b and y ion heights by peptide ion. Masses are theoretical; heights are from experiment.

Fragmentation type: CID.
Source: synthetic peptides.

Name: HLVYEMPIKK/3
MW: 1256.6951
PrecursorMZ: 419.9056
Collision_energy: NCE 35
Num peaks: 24
147.113 2 y1
243.176 28 y4^2
251.150 7 b2
257.145 2 b4^2
275.208 4 y2
308.696 50 y5^2
321.666 4 b5^2
350.219 11 b3
373.217 3 y6^2
387.186 3 b6^2
388.292 6 y3
435.713 2 b7^2
454.749 4 y7^2
485.345 100 y4
492.255 3 b8^2
504.283 11 y8^2
513.282 15 b4
556.302 5 b9^2
560.825 7 y9^2
616.385 10 y5
642.325 88 b5
745.428 4 y6
773.365 14 b6
983.502 2 b8

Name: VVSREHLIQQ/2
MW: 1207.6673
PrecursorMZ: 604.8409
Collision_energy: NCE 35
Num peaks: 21
199.144 3 b2
275.135 8 y2
354.693 5 b6^2
384.206 4 y6^2
388.219 8 y3
411.235 14 b7^2
442.277 5 b4
462.257 4 y7^2
467.777 19 b8^2
501.303 6 y4
505.773 13 y8^2
531.806 100 b9^2
555.307 11 y9^2
571.320 11 b5
638.362 6 y5
708.379 19 b6
767.405 5 y6
821.463 25 b7
934.547 62 b8
1010.538 5 y8
1062.605 6 b9

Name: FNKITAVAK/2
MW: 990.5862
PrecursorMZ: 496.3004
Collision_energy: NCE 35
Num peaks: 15
147.113 3 y1
218.150 11 y2
317.218 5 y3
365.745 3 y7^2
388.255 7 y4
390.214 24 b3
422.766 13 y8^2
489.303 21 y5
503.298 7 b4
602.387 100 y6
604.345 4 b5
675.382 4 b6
774.451 13 b7
844.525 5 y8
845.488 13 b8

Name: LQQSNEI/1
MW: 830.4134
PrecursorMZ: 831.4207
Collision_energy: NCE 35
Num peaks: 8
242.150 2 b2
370.208 10 b3
457.241 9 b4
462.219 1 y4
571.283 9 b5
590.278 41 y5
700.326 100 b6
718.337 4 y6